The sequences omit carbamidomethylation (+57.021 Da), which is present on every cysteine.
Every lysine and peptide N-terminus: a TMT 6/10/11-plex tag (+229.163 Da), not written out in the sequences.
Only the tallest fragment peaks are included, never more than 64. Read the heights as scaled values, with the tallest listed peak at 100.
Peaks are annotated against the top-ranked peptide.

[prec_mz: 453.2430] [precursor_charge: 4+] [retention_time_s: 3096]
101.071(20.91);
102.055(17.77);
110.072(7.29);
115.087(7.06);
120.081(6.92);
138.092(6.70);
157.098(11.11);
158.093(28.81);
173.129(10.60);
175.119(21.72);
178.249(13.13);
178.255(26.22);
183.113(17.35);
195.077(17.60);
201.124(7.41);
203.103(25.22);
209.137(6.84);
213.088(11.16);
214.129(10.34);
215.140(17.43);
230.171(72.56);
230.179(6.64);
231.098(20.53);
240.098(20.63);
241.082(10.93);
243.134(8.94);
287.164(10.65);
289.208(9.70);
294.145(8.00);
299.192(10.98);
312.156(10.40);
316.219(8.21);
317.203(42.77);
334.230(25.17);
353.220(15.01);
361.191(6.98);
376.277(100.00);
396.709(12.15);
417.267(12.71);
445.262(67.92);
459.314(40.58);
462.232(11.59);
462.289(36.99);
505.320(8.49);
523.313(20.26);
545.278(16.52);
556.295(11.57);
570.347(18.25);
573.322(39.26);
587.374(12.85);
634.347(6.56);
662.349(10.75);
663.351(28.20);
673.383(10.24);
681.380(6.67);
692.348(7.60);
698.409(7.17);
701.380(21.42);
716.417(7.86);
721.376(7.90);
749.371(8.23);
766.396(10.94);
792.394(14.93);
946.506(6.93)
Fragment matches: 376.277: y1 | 230.171: tag ion | 445.262: b2 | 317.203: b1 | 459.314: y2-CH4SO | 573.322: b3 | 701.380: b4 | 101.071: immonium Q | 523.313: y2 | 102.055: immonium E | 587.374: y3-CH4SO | 417.267: a2 | 556.295: b3-NH3 | 673.383: a4 | 289.208: a1 | 716.417: y4-CH4SO | 946.506: y6-CH4SO | 634.347: y3-NH3
Proposed peptide: SQQQVTEEQM(+15.99)K
Posterior probability: 99%
Modifications: oxidation on M10
Elemental formula: C69[13C]8H130N18[15N]2O27S
Monoisotopic mass: 1808.9344 Da
Precursor mass error: +4.7 ppm
Share of listed intensity explained: 46%
Backbone bonds with an ion: 6 of 10
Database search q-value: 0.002
Protein: Band 7 protein (Dhaf_3314, B8G2I2)
Residues: 279-289
Measured neutral mass: 1808.943 Da
Order taken from the database: V5-Q9

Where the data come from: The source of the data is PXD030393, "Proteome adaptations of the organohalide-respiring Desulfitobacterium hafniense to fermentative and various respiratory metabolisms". The origin of the sample is Desulfitobacterium hafniense DCB-2. Recorded for this sample: strain: DCB-2; material: cells; extract: OFF-Gel peptide fraction; fraction: 02. The proteins had been digested by trypsin. MS instrument: Orbitrap Fusion Lumos | fragmentation: HCD.